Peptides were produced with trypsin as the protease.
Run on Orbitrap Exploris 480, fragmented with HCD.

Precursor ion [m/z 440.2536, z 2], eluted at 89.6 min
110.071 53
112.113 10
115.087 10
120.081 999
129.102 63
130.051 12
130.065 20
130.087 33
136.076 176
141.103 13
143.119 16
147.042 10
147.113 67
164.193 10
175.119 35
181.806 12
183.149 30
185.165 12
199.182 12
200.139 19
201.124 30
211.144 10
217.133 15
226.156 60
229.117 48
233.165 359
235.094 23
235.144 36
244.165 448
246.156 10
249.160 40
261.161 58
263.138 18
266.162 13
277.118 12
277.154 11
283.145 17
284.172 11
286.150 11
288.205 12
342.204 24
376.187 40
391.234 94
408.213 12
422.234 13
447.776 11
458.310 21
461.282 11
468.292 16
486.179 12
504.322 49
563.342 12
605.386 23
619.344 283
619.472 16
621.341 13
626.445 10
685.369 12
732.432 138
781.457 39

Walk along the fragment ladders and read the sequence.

In neutral form, the 2+ precursor at m/z 440.2536 has a mass of 878.493 Da.

y series, read from the C-terminus, beginning at water plus a proton (19.018):
y1 147.113: +128.095 = K
y2 244.165: +97.052 = P
y3 391.234: +147.069 = F
y4 504.322: +113.088 = L/I
y5 619.344: +115.022 = D
y6 732.432: +113.088 = L/I
From the last y ion to the intact peptide (MH+): 147.07 = F

We read the b series from the N-terminus, starting from a proton (1.007):
b2 261.161: +260.154 = a gap, perhaps F + L/I
b3 376.187: +115.026 = D

Answer: the peptide is FLDIFPK, with calculated mass 878.490 Da. Note that the steps do not separate L from I.

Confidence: confident
Fragment ions: imm. F 120.08 | y1-H2O 129.10 | y1-NH3 130.09 | y1 147.11 | internal-LD-CO 201.12 | y2-H2O 226.16 | internal-LD 229.12 | a2 233.17 | y2 244.17 | b2 261.16 | internal-LDI 342.20 | b3 376.19 | y3 391.23 | y4 504.32 | y5 619.34 | y6 732.43